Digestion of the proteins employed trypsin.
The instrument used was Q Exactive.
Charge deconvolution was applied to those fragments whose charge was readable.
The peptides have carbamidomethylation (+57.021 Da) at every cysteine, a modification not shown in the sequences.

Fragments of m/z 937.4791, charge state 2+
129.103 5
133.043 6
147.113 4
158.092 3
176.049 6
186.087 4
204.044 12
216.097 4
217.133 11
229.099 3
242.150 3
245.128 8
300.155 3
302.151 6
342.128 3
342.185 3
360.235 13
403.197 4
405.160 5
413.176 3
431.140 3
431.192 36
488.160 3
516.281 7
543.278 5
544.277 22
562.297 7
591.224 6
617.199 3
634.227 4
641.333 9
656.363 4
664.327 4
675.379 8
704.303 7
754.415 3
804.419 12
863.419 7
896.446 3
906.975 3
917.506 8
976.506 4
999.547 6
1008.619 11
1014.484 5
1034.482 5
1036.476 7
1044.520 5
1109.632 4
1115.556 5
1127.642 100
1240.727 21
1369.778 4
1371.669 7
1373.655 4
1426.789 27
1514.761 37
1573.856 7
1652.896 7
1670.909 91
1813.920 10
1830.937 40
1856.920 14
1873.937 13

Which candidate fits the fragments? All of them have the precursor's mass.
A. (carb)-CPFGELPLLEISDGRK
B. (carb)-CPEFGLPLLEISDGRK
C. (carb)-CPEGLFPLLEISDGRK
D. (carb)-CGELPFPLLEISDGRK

Answer: A, (carb)-CPFGELPLLEISDGRK. b and y ion matches: 14 for A, 12 for B, 10 for C and 9 for D.

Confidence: 90%
Identified fragments: y10 = 1127.642, y15 = 1670.909, internal PFGE = 431.192, y13 = 1426.789, internal PFGEL = 544.277, y11 = 1240.727, p = 1873.937, y3 = 360.235, b1 = 204.044, y7 = 804.419, internal PF-CO = 217.133, internal PFGELP = 641.333, y6 = 675.379, internal PF = 245.128, y8 = 917.506, y14 = 1573.856, y5 = 562.297, y15-H2O = 1652.896, a1 = 176.049, internal PFG = 302.151, immonium C(cam) = 133.043, y1-H2O = 129.103, y1 = 147.113, y10-H2O = 1109.632, y12 = 1369.778, b5 = 634.227, internal GEL = 300.155